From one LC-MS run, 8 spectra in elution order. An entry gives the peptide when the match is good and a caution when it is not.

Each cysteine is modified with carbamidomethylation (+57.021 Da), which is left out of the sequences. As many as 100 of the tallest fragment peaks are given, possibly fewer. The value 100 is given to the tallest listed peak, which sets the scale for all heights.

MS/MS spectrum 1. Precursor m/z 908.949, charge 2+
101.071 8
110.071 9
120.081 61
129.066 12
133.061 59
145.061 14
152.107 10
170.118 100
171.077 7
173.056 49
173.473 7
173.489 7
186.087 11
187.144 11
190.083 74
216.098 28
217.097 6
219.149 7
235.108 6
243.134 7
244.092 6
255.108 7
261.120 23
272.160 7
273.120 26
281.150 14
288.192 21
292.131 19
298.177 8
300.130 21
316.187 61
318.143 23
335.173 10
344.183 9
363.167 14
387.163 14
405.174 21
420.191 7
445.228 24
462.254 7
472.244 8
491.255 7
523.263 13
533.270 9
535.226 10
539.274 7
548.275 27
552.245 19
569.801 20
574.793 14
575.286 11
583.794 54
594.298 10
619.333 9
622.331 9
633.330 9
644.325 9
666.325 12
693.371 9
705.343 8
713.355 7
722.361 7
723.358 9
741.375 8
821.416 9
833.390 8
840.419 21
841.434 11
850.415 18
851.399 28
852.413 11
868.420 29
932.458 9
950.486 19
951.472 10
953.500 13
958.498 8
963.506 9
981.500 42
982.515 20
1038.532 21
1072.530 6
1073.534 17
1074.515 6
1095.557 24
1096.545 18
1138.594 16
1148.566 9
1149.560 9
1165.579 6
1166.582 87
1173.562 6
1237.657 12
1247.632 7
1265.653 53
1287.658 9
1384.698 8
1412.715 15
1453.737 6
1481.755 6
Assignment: TK[+86.0368]EQASHLGGAVFSGAGN 90%
Fragment matches: Imm-Q at 101.071 | Imm-H at 110.071 | Imm-F at 120.081 | int(GA) at 129.066 | y1+ at 133.061 | int(SG) at 145.061 | y2-NH3+ at 173.056 | int(GGA) at 186.087 | y2+ at 190.083 | int(SGA) at 216.098 | int(FS-H2O) at 217.097 | int(FS) at 235.108 | y3-NH3+ at 244.092 | y3+ at 261.120 | int(SGAG) at 273.120 | a2+ at 288.192 | int(FSG) at 292.131 | b2-H2O+ at 298.177 | y4-H2O+ at 300.130 | b2+ at 316.187 | y4+ at 318.143 | int(K[+86.0368]E) at 344.183 | int(FSGA) at 363.167 | y5-H2O+ at 387.163 | y5+ at 405.174 | b3+ at 445.228 | int(K[+86.0368]EQ) at 472.244 | b10-H2O++ at 539.274 | b10++ at 548.275 | y6+ at 552.245 | b11-H2O++ at 574.793 | b11-NH3++ at 575.286 | b11++ at 583.794 | b12++ at 633.330 | b5+ at 644.325 | b6-H2O+ at 713.355 | y8+ at 722.361 | b14-H2O++ at 741.375 | a7+ at 840.419 | b7-H2O+ at 850.415 | b7-NH3+ at 851.399 | b7+ at 868.420 | y11-NH3+ at 932.458 | b8-H2O+ at 963.506 | b8+ at 981.500 | b9+ at 1038.532 | b10+ at 1095.557 | a11+ at 1138.594 | b11-H2O+ at 1148.566 | b11-NH3+ at 1149.560 | b11+ at 1166.582 | y13+ at 1173.562 | a12+ at 1237.657 | b12-H2O+ at 1247.632 | b12+ at 1265.653 | b13+ at 1412.715 | b14-H2O+ at 1481.755

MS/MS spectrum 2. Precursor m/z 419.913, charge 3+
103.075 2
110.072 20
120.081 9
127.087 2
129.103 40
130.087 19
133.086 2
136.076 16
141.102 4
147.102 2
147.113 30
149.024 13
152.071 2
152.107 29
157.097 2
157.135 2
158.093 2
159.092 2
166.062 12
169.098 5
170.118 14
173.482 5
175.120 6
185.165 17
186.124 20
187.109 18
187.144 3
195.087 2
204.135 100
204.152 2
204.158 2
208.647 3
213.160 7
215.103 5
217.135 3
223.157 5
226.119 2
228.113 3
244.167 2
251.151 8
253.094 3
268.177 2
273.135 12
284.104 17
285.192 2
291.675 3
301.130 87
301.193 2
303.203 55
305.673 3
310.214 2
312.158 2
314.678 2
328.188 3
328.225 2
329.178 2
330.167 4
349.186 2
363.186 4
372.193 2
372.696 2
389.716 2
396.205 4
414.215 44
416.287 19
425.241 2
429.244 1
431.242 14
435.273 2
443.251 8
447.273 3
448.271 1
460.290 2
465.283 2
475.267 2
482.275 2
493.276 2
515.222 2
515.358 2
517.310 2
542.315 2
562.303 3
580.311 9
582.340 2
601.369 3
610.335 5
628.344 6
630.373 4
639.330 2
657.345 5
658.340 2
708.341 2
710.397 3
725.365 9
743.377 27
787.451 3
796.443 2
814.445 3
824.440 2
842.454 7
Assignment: YHLK[+86.0368]DVIVGK 90%
Fragment matches: Imm-H at 110.072 | y1-H2O+ at 129.103 | y1-NH3+ at 130.087 | Imm-Y at 136.076 | y1+ at 147.113 | y3++ at 152.107 | int(VG) at 157.097 | int(VI-CO) at 185.165 | y2-H2O+ at 186.124 | y2-NH3+ at 187.109 | y2+ at 204.135 | y4++ at 208.647 | int(VI) at 213.160 | int(DV) at 215.103 | int(HL-CO) at 223.157 | int(HL) at 251.151 | a2+ at 273.135 | y3-H2O+ at 285.192 | b2+ at 301.130 | y3+ at 303.203 | b4-H2O++ at 305.673 | b4++ at 314.678 | int(DVI) at 328.188 | int(LK[+86.0368]) at 328.225 | int(K[+86.0368]D) at 330.167 | b5-H2O++ at 363.186 | b5++ at 372.193 | b3-H2O+ at 396.205 | b3+ at 414.215 | y4+ at 416.287 | int(LK[+86.0368]D) at 443.251 | int(HLK[+86.0368]) at 465.283 | y5+ at 515.358 | int(HLK[+86.0368]D) at 580.311 | b4-H2O+ at 610.335 | b4+ at 628.344 | b5-H2O+ at 725.365 | b5+ at 743.377 | b6-H2O+ at 824.440

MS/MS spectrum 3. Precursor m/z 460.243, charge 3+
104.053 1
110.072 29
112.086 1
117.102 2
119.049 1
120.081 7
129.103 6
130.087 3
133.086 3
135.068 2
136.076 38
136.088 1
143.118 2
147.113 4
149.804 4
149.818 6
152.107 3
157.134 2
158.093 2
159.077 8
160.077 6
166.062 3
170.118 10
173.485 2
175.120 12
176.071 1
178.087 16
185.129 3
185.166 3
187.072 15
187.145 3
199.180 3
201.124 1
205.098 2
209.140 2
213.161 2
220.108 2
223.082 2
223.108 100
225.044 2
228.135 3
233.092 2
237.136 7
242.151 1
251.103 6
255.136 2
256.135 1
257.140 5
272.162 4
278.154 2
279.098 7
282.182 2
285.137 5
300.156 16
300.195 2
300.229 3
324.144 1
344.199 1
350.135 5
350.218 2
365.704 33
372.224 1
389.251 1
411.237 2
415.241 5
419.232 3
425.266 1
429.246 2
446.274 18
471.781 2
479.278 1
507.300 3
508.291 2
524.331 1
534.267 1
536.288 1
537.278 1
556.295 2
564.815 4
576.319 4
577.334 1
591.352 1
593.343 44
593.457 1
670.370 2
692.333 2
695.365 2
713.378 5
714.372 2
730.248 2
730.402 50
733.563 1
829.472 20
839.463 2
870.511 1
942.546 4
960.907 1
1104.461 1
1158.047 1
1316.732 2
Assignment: SYDALVHFGK[+86.0368]R 90%
Fragment matches: Imm-H at 110.072 | Imm-R-NH3 at 112.086 | Imm-F at 120.081 | Imm-Y at 136.076 | int(AL-CO) at 157.134 | y1-NH3+ at 158.093 | int(DA-CO) at 159.077 | y1+ at 175.120 | int(AL) at 185.129 | int(LV-CO) at 185.166 | int(DA) at 187.072 | int(FG) at 205.098 | int(VH-CO) at 209.140 | int(LV) at 213.161 | a2+ at 223.108 | b2-H2O+ at 233.092 | int(VH) at 237.136 | b2+ at 251.103 | int(HF-CO) at 257.140 | int(GK[+86.0368]) at 272.162 | int(YD) at 279.098 | int(HF) at 285.137 | int(DAL) at 300.156 | int(YDA) at 350.135 | int(LVH) at 350.218 | y5++ at 365.704 | y2-NH3+ at 372.224 | y2+ at 389.251 | y6++ at 415.241 | int(FGK[+86.0368]) at 419.232 | y3-NH3+ at 429.246 | y3+ at 446.274 | y7++ at 471.781 | y8++ at 507.300 | y9-NH3++ at 556.295 | y9++ at 564.815 | y4-NH3+ at 576.319 | y4+ at 593.343 | y5-NH3+ at 713.378 | y5+ at 730.402 | y6+ at 829.472

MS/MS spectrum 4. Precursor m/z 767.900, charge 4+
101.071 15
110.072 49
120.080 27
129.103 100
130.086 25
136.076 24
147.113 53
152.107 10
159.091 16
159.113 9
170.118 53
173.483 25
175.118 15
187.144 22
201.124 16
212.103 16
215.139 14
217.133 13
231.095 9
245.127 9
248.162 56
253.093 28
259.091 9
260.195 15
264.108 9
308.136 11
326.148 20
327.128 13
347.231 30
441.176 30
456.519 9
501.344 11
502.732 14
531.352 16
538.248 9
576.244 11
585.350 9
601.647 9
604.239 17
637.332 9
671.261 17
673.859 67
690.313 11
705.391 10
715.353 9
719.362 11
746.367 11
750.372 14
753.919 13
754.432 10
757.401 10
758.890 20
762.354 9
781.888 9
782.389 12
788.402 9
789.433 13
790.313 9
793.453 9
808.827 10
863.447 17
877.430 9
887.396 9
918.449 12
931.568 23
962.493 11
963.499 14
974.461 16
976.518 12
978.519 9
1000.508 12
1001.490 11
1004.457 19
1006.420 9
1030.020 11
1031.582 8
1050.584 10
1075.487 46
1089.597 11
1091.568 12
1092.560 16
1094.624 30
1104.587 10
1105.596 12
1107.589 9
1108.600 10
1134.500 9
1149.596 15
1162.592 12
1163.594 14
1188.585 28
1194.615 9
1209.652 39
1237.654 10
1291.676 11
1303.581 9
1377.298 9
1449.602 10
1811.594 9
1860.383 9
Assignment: KMEEVCGGDKPFLAPNDLQSK[+86.0368]HLQLK 35%; alternatively anything else 65%
Fragment matches: Imm-Q at 101.071 | Imm-H at 110.072 | Imm-F at 120.080 | y1-H2O+ at 129.103 | y1-NH3+ at 130.086 | y1+ at 147.113 | y2+ at 260.195 | y4+ at 501.344 | y11++ at 705.391 | b13++ at 746.367 | y12++ at 753.919 | y13++ at 789.433 | b18++ at 1001.490 | y8-NH3+ at 1050.584 | y18++ at 1089.597 | b10+ at 1134.500

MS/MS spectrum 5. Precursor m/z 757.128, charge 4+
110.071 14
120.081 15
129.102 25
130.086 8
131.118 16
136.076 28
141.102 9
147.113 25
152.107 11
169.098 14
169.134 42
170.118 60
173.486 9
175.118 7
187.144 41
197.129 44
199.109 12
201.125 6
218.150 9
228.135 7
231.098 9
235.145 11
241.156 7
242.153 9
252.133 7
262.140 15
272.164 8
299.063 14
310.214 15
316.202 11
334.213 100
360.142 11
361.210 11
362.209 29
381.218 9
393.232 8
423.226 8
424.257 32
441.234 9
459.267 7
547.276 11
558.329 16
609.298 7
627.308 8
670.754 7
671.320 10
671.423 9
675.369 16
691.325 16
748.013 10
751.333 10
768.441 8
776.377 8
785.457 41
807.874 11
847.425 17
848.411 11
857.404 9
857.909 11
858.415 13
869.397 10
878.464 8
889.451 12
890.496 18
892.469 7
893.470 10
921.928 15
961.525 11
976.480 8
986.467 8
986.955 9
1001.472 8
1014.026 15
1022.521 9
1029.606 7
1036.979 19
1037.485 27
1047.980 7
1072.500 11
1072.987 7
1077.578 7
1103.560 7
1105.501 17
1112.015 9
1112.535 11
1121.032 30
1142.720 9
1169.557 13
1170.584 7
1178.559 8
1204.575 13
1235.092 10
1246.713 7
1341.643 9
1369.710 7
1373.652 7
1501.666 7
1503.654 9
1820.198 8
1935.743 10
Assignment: K[+86.0368]FPVLNPATEEVICHVEEGDKADVDK 90%
Fragment matches: Imm-H at 110.071 | Imm-F at 120.081 | y1-H2O+ at 129.102 | y1-NH3+ at 130.086 | int(PA-CO) at 141.102 | y1+ at 147.113 | int(PA) at 169.098 | int(PV-CO) at 169.134 | a1+ at 187.144 | int(PV) at 197.129 | int(LN) at 228.135 | int(TE) at 231.098 | y2+ at 262.140 | int(PVL) at 310.214 | a2+ at 334.213 | int(TEE) at 360.142 | y3+ at 361.210 | b2+ at 362.209 | b6++ at 393.232 | int(PVLN) at 424.257 | b3+ at 459.267 | y5+ at 547.276 | b4+ at 558.329 | y12++ at 671.320 | b5+ at 671.423 | y6+ at 675.369 | y13++ at 751.333 | b6-NH3+ at 768.441 | b6+ at 785.457 | y14++ at 807.874 | y8+ at 847.425 | y15-H2O++ at 848.411 | y15++ at 857.404 | y15++ isotope at 857.909 | y15++ 2nd isotope at 858.415 | y16++ at 921.928 | y17++ at 986.467 | y18++ at 1036.979 | y18++ isotope at 1037.485 | y19++ at 1072.500 | y10+ at 1105.501 | y20-H2O++ at 1112.015 | y20++ at 1121.032 | y11+ at 1204.575 | y12+ at 1341.643 | b24-H2O++ at 1373.652 | y13+ at 1501.666

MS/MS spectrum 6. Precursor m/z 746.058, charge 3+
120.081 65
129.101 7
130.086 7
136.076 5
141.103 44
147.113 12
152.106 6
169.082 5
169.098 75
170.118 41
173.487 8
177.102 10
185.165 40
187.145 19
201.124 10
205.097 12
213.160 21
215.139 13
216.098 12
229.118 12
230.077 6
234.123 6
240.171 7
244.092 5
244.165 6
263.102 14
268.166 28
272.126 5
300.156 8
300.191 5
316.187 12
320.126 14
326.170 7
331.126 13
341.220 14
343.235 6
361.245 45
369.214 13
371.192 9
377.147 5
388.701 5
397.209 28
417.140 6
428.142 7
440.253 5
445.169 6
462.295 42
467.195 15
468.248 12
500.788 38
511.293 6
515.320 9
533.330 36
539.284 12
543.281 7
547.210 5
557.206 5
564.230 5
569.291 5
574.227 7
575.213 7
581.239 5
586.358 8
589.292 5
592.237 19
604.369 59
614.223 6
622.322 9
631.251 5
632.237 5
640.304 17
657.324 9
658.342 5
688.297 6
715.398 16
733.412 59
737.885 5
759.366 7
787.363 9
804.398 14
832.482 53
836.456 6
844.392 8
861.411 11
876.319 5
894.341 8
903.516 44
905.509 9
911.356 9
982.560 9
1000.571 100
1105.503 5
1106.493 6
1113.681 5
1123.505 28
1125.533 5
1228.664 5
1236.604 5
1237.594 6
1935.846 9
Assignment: LVSQDNFGFDLPAVEAATK[+86.0368]K 90%
Fragment matches: Imm-F at 120.081 | y1-H2O+ at 129.101 | y1-NH3+ at 130.086 | int(PA-CO) at 141.103 | y1+ at 147.113 | int(PA) at 169.098 | int(FG-CO) at 177.102 | a2+ at 185.165 | int(DL-CO) at 201.124 | int(FG) at 205.097 | b2+ at 213.160 | int(SQ) at 216.098 | int(DL) at 229.118 | int(DN) at 230.077 | int(QD) at 244.092 | int(FD) at 263.102 | int(PAV) at 268.166 | int(EAA) at 272.126 | int(AVE) at 300.156 | b3+ at 300.191 | int(TK[+86.0368]) at 316.187 | int(GFD) at 320.126 | int(DLP) at 326.170 | int(SQD) at 331.126 | y2-H2O+ at 343.235 | y2+ at 361.245 | int(AVEA) at 371.192 | int(DNF) at 377.147 | int(DLPA) at 397.209 | int(SQDN) at 445.169 | y3+ at 462.295 | int(FGFD) at 467.195 | int(PAVEA) at 468.248 | y9++ at 500.788 | y4-H2O+ at 515.320 | y4+ at 533.330 | int(PAVEAA) at 539.284 | b5+ at 543.281 | y5-H2O+ at 586.358 | y5+ at 604.369 | b6-NH3+ at 640.304 | b6+ at 657.324 | y6-H2O+ at 715.398 | y6+ at 733.412 | b7-NH3+ at 787.363 | b7+ at 804.398 | y7+ at 832.482 | b8-NH3+ at 844.392 | b8+ at 861.411 | y8+ at 903.516 | y9-H2O+ at 982.560 | y9+ at 1000.571 | b10-H2O+ at 1105.503 | b10-NH3+ at 1106.493 | b10+ at 1123.505 | y11+ at 1228.664 | b11+ at 1236.604

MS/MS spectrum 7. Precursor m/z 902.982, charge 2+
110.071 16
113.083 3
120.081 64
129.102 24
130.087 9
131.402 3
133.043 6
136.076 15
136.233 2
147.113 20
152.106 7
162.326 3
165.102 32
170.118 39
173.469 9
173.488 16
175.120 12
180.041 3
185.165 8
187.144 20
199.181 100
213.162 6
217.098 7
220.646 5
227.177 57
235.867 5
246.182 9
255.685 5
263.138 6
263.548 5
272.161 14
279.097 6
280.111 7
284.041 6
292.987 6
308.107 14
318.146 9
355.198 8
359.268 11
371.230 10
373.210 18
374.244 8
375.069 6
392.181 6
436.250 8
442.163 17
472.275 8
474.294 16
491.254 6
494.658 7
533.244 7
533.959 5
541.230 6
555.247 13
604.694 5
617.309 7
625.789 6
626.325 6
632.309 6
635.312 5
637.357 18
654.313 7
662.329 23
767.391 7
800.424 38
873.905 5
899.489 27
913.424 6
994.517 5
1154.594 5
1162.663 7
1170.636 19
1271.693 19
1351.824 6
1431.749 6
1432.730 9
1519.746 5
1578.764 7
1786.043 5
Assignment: LIFCTGK[+86.0368]VYYDLVK 90%
Fragment matches: Imm-F at 120.081 | y1-H2O+ at 129.102 | y1-NH3+ at 130.087 | Imm-C(cam) at 133.043 | Imm-Y at 136.076 | y1+ at 147.113 | a2+ at 199.181 | b2+ at 227.177 | y2+ at 246.182 | int(VY) at 263.138 | int(GK[+86.0368]) at 272.161 | int(YD) at 279.097 | int(FC-CO) at 280.111 | int(FC) at 308.107 | int(TGK[+86.0368]-H2O) at 355.198 | y3+ at 359.268 | int(GK[+86.0368]V) at 371.230 | int(TGK[+86.0368]) at 373.210 | b3+ at 374.244 | int(YDL) at 392.181 | int(YYD) at 442.163 | int(TGK[+86.0368]V) at 472.275 | y4+ at 474.294 | int(YDLV) at 491.254 | int(VYYD) at 541.230 | int(YYDL) at 555.247 | b5-H2O+ at 617.309 | y5+ at 637.357 | y6+ at 800.424 | y7+ at 899.489 | y9+ at 1170.636 | y10+ at 1271.693

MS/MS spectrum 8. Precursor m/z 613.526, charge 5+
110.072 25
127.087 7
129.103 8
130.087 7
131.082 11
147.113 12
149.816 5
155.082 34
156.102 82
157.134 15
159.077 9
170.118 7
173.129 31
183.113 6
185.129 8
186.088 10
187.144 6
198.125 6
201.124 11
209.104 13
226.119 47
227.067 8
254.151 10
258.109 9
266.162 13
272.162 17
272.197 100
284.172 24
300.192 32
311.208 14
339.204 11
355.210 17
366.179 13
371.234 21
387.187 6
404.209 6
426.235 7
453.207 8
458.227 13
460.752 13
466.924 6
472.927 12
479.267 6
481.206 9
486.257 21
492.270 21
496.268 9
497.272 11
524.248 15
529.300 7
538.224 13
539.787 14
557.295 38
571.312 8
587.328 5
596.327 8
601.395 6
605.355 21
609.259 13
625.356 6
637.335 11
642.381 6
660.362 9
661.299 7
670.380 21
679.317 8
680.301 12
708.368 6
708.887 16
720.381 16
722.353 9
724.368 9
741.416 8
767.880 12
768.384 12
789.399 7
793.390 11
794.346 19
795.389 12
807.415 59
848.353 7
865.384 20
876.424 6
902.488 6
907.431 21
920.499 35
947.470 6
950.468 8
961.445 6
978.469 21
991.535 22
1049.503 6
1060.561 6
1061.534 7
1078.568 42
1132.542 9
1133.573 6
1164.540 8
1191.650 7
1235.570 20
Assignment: K[+72.0211]VADALANAAGHLDDLPGALSALSDLHAHK 90%
Fragment matches: Imm-H at 110.072 | int(PG-CO) at 127.087 | y1-H2O+ at 129.103 | y1-NH3+ at 130.087 | int(SA-CO) at 131.082 | y1+ at 147.113 | int(PG) at 155.082 | int(AL-CO) at 157.134 | int(SA) at 159.077 | a1+ at 173.129 | int(LS-H2O) at 183.113 | int(AL) at 185.129 | int(AN) at 186.088 | int(LS) at 201.124 | int(HA) at 209.104 | int(PGA) at 226.119 | int(ALS-H2O) at 254.151 | int(ADA) at 258.109 | y2-H2O+ at 266.162 | int(ALS) at 272.162 | a2+ at 272.197 | y2+ at 284.172 | b2+ at 300.192 | int(LPGA) at 339.204 | y3+ at 355.210 | int(HLD) at 366.179 | b3+ at 371.234 | int(ALSD) at 387.187 | y7++ at 404.209 | int(PGALS) at 426.235 | int(SDLH) at 453.207 | y8++ at 460.752 | y14+++ at 472.927 | int(HLDD) at 481.206 | b4+ at 486.257 | y4+ at 492.270 | y9++ at 496.268 | int(PGALSA) at 497.272 | a5+ at 529.300 | y10++ at 539.787 | b5+ at 557.295 | y11-H2O++ at 587.328 | y11++ at 596.327 | y5+ at 605.355 | a6+ at 642.381 | y13++ at 660.362 | b6+ at 670.380 | y14++ at 708.887 | y6+ at 720.381 | b7+ at 741.416 | b15++ at 767.880 | b15++ isotope at 768.384 | y7-H2O+ at 789.399 | y7+ at 807.415 | y8-H2O+ at 902.488 | y8+ at 920.499 | y9+ at 991.535 | y10-H2O+ at 1060.561 | y10-NH3+ at 1061.534 | y10+ at 1078.568 | y11+ at 1191.650

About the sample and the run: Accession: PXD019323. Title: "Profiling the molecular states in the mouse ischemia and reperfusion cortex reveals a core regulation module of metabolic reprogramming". The sample derives from Mus musculus. Protease: trypsin. The peptide ions were fragmented by HCD; the mass spectrometer was Q Exactive Plus.